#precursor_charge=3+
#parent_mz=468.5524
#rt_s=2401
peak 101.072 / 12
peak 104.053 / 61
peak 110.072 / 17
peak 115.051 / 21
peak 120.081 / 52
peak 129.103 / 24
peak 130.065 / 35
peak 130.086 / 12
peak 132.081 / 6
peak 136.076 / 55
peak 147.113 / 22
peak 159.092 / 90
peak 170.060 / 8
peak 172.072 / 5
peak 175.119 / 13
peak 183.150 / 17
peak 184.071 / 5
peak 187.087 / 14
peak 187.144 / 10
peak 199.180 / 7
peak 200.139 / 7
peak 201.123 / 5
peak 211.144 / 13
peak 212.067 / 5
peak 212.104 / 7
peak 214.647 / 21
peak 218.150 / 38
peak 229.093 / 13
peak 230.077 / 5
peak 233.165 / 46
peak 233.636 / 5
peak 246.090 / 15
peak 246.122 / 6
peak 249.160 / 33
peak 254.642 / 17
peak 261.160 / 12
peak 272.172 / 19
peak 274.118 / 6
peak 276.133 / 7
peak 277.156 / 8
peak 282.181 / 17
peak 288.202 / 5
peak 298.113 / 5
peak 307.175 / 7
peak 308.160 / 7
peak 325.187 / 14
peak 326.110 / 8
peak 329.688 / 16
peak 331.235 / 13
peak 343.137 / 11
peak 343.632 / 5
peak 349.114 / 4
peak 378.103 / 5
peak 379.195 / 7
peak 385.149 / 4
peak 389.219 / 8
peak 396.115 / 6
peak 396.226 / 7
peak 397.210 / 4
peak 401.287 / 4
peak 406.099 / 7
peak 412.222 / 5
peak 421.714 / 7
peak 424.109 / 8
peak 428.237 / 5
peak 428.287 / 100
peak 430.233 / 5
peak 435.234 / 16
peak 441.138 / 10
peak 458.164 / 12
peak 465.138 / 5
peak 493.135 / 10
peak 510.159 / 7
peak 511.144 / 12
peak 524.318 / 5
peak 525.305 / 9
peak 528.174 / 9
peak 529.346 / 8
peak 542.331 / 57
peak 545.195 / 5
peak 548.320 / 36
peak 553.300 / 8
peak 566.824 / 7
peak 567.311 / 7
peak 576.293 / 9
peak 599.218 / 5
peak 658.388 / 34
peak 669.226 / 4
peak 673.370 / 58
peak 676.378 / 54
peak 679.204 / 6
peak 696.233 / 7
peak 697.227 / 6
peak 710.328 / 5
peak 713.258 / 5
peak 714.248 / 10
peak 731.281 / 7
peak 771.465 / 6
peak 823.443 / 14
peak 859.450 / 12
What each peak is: y1 +K (147.11), y2 +A (218.15), y3 +L (331.24), y4 +P (428.29), y4++ (214.65), y5 +N (542.33), y6 +M (673.37), y7 +W (859.45), y7++ (430.23), b2 +GG (115.05), b3 +N (229.09), b4 +N (343.14), b5 +D (458.16), b6 +S (545.20), b7 +W (731.28), y1-H2O (129.10), y1-NH3 (130.09), y2-H2O (200.14), y2-NH3 (201.12), y5-NH3 (525.31), y7-NH3++ (421.71), b3-NH3 (212.07), b4-NH3 (326.11), b5-NH3 (441.14), b6-NH3 (528.17), b7-NH3 (714.25), int. GN (172.07), int. PL-CO (183.15), int. PL (211.14), int. NP (212.10), int. ND (230.08), int. MN (246.09), int. SW-CO (246.12), int. SW (274.12), int. PLA (282.18), int. NPL (325.19), int. NPLA (396.23), immonium M (104.05), immonium W (159.09)
Top candidate: GGNNDSWMNPLAK (0.99)
Theoretical neutral mass: 1402.6299 Da | Precursor mass error: +3.9 ppm | Backbone bonds with an ion: 11 of 12 | Taxon: Homo sapiens | Observed mass: 1402.635 Da | Stretches of unproven order: none

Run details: Species: Homo sapiens. Recorded for this sample: strain: HEK293T; medium: DMEM with 10% fetal calf serum and 2 mM glutamine; method: Q Exactive, HCD, label-free. The protein sample was treated with trypsin for digestion. Peptides were fragmented with HCD.